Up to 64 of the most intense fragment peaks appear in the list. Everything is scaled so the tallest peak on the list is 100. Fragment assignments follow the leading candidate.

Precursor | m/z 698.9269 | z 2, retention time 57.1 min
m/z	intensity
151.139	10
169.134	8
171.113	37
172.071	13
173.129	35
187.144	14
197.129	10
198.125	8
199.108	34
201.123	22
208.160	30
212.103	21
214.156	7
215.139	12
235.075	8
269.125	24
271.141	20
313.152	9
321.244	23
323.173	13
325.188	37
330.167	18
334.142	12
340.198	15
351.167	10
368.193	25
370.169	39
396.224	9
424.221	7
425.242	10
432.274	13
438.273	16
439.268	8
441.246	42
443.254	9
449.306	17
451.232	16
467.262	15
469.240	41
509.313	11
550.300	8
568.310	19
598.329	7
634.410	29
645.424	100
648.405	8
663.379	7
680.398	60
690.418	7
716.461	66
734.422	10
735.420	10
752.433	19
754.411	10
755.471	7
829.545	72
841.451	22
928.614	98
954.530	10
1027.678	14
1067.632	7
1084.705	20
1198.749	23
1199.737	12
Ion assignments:
ion	m/z
y1 +K[+4.0251]	151.139
y2 +G	208.160
y3 +L	321.244
y4 +Q	449.306
y6 +PV	645.424
y7 +A	716.461
y8 +L	829.545
y9 +V	928.614
y10 +V	1027.678
y11 +G	1084.705
y12 +N	1198.749
y13++ +P	648.405
b2 +TP	199.108
b3 +N	313.152
b4 +G	370.169
b5 +V	469.240
b6 +V	568.310
b8 +LA	752.433
y4-NH3	432.274
b5-H2O	451.232
b6-H2O	550.300
b7-H2O	663.379
b8-H2O	734.422
a2	171.113
a5	441.246
precursor-NH3++	690.418
int(PV-CO)	169.134
int(NG)	172.071
int(PV)	197.129
int(PN)	212.103
int(PNG)	269.125
int(NGV)	271.141
int(PVQ)	325.188
int(PNGV)	368.193
int(APVQ)	396.224
int(PVQL)	438.273
int(PNGVV)	467.262
Top hit: TPNGVVLAPVQLGK[+4.0251], 0.99
Theoretical neutral mass: 1395.8388 Da
Source protein: Cytoplasmic dynein 1 heavy chain 1 (DYNC1H1, Q14204)
Location: 2644-2657
Taxon: Homo sapiens
Measured neutral mass: 1395.839 Da
Order not shown by the fragments: P9-V10

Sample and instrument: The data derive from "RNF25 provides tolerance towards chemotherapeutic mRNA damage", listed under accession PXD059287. Source species: Homo sapiens. Experimental condition: strain: HAP1; material: cells; dose: 5 µM; time: 4 hours; extract: diGly (ubiquitin remnant) peptide enrichment. The peptides result from digestion with trypsin. Acquisition details: instrument Q Exactive Plus, fragmentation HCD.